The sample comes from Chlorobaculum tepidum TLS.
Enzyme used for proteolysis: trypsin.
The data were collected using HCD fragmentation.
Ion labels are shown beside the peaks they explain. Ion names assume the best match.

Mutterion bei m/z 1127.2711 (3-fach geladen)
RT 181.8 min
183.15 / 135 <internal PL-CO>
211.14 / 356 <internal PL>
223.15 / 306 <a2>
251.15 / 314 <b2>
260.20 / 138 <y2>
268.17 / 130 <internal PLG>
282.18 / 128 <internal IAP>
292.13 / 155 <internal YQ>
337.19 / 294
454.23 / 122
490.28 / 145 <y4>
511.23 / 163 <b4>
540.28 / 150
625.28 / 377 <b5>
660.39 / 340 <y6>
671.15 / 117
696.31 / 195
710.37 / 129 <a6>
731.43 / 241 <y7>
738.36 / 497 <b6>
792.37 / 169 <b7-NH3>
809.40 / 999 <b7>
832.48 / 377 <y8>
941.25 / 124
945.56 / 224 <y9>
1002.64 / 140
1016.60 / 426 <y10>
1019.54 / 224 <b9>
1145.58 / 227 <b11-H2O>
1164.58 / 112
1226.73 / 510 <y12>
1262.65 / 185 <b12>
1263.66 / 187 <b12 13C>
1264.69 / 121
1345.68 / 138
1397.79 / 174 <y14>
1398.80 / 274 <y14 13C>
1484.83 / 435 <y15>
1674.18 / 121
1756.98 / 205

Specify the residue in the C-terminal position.
Lysine [K].

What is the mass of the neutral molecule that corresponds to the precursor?
First m/z − 1.00728, then × 3: 3378.791 Da.

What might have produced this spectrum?
- HIMENIAPLGSVYQAGTLSGNPLALTAGLETLK (99%)

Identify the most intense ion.
The identity of the m/z 809.40 peak is b7: the first 7 residues (HIMENIA), charge 1+.

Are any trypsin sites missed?
None were missed.